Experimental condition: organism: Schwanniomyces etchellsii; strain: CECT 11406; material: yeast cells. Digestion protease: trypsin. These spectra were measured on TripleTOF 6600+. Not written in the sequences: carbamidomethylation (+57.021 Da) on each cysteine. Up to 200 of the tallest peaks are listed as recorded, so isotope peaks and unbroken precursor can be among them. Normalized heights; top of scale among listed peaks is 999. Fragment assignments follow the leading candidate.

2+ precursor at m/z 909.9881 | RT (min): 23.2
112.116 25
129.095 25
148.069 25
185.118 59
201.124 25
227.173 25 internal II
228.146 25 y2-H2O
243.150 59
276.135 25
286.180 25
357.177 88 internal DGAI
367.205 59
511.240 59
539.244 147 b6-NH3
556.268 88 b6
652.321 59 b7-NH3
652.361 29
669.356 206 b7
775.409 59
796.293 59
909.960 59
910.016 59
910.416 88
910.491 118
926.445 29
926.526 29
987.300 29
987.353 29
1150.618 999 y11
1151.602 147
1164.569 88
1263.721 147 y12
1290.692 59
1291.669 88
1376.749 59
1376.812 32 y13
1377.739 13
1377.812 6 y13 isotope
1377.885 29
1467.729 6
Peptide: QADGAIIPPPDLNTGIAR [60%]
Measured neutral mass: 1817.962 Da